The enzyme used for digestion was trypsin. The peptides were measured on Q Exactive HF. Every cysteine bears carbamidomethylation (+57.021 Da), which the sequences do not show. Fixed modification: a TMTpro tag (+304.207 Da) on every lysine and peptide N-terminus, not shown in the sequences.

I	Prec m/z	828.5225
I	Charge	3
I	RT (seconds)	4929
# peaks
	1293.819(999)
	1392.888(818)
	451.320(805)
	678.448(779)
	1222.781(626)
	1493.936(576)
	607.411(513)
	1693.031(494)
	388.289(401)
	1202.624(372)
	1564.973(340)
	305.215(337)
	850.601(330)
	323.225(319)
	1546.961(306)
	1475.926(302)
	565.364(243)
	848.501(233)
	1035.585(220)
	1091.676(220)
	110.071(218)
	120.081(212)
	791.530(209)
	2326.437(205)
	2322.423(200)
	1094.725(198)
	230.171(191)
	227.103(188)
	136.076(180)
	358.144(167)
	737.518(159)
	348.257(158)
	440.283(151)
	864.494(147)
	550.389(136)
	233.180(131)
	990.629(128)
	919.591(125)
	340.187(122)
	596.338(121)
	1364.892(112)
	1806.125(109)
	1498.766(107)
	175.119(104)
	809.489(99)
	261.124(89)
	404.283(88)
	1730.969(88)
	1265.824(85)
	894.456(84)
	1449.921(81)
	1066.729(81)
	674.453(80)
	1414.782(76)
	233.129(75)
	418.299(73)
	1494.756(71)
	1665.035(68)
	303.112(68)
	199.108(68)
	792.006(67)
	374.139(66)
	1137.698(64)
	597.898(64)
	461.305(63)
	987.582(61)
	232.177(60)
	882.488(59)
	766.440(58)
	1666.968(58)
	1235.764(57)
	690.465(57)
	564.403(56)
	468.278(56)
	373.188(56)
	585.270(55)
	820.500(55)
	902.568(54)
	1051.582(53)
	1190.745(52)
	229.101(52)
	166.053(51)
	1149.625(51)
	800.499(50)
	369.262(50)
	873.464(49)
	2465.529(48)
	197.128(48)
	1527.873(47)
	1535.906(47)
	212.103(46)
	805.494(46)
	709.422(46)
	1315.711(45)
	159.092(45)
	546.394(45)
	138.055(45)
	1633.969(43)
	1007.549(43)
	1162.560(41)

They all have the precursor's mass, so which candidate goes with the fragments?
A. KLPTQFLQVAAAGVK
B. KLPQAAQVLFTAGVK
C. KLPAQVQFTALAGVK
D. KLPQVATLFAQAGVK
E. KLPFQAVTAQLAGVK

Candidate E, KLPFQAVTAQLAGVK. The b and y ion matches total 11 for A, 9 for B, 11 for C, 10 for D and 21 for E.

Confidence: 0.99
Labelled peaks: 120.081 = immonium F, 305.215 = intact tag, 369.262 = b1++, 373.188 = internal PFQ, 451.320 = y1, 550.389 = y2, 607.411 = y3, 678.448 = y4, 737.518 = b1, 791.530 = y5, 850.601 = b2, 902.568 = y6-NH3, 919.591 = y6, 990.629 = y7, 1066.729 = a4, 1091.676 = y8, 1094.725 = b4, 1190.745 = y9, 1222.781 = b5, 1265.824 = a6, 1293.819 = b6, 1364.892 = a7, 1392.888 = b7, 1475.926 = b8-H2O, 1493.936 = b8, 1546.961 = b9-H2O, 1564.973 = b9, 1633.969 = y13, 1665.035 = a10, 1693.031 = b10, 1806.125 = b11